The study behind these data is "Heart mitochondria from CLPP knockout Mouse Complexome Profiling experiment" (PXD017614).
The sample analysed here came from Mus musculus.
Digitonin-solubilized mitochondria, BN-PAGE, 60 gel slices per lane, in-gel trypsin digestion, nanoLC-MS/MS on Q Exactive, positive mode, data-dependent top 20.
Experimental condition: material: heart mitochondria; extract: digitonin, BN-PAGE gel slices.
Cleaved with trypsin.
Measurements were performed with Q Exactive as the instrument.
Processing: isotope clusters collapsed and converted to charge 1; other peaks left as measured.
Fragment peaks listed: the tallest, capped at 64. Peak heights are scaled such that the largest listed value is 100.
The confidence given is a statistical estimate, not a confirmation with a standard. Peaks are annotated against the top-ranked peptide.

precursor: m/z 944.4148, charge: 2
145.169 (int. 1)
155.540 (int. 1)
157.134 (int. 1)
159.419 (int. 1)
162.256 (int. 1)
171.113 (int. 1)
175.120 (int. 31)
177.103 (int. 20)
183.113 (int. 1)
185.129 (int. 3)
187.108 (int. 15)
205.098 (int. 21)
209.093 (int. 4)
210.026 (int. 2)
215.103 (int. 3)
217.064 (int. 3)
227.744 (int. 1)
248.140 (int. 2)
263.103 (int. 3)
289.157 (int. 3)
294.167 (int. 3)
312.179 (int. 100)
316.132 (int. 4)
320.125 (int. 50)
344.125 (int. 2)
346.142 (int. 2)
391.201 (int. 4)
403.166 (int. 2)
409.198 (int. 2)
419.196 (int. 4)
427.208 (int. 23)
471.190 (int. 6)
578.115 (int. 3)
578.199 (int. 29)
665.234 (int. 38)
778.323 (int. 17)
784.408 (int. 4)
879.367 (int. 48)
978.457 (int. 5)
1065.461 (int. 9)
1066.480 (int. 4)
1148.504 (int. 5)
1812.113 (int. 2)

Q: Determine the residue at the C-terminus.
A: Arginine, R.

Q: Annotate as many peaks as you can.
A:
175.120 → y1 +R
312.179 → y2 +H
427.208 → y3 +D
578.199 → y4 +C(triox)
665.234 → y5 +S
778.323 → y6 +L
879.367 → y7 +T
1065.461 → y9 +SV
205.098 → b2 +GF
320.125 → b3 +D
419.196 → b4 +V
294.167 → y2-H2O
409.198 → y3-H2O
1148.504 → y10-CH4SO
177.103 → a2
391.201 → a4
171.113 → int VA
187.108 → int SV
215.103 → int DV
263.103 → int FD

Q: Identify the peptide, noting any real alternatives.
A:
#1 GFDVASVM(ox)SVTLSC(triox)DHR: 90%